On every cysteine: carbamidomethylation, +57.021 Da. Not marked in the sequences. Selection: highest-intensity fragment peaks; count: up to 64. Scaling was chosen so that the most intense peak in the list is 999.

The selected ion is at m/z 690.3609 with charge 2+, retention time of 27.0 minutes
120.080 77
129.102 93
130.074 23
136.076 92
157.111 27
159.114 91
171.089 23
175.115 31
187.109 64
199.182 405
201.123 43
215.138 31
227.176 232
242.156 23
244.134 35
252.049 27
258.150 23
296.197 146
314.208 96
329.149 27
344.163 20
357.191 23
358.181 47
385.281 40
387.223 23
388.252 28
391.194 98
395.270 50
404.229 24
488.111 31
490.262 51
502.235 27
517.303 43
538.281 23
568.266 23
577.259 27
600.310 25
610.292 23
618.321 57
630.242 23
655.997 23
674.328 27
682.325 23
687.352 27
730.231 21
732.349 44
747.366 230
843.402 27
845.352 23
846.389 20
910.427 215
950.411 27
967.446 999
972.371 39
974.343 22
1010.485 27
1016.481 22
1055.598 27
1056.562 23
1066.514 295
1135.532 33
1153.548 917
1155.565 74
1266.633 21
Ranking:
1. LISVGYEQVSER, 99%
Mods: none; Mass error: -1.4 ppm; Intensity explained: 75%; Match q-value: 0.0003; From protein: Aspartyl aminopeptidase isoform X2 (E5676_scaffold350G00730, A0A5D3BIF8); Protein positions: 39-50; Species: Cucumis melo
Peak annotations:
120.080 77 none
129.102 93 none
130.074 23 none
136.076 92 imm Y
157.111 27 none
159.114 91 int(SV-CO)
171.089 23 none
175.115 31 none
187.109 64 int(SV)
199.182 405 a2
201.123 43 int(IS)
215.138 31 none
227.176 232 b2
242.156 23 none
244.134 35 none
252.049 27 none
258.150 23 none
296.197 146 b3-H2O
314.208 96 b3
329.149 27 none
344.163 20 none
357.191 23 none
358.181 47 none
385.281 40 none
387.223 23 none
388.252 28 none
391.194 98 y3
395.270 50 b4-H2O
404.229 24 none
488.111 31 none
490.262 51 y4
502.235 27 none
517.303 43 none
538.281 23 none
568.266 23 none
577.259 27 none
600.310 25 y5-H2O
610.292 23 none
618.321 57 y5
630.242 23 none
655.997 23 none
674.328 27 none
682.325 23 none
687.352 27 none
730.231 21 none
732.349 44 none
747.366 230 y6
843.402 27 none
845.352 23 none
846.389 20 none
910.427 215 y7
950.411 27 none
967.446 999 y8
972.371 39 none
974.343 22 none
1010.485 27 none
1016.481 22 none
1055.598 27 none
1056.562 23 none
1066.514 295 y9
1135.532 33 y10-H2O
1153.548 917 y10
1155.565 74 none
1266.633 21 y11

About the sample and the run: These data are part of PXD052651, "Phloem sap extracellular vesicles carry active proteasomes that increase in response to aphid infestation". Sample species: Cucumis melo var. momordica. Sample details: material: phloem sap extracellular vesicles. Digestion of the proteins employed trypsin. Instrument used: TripleTOF 5600.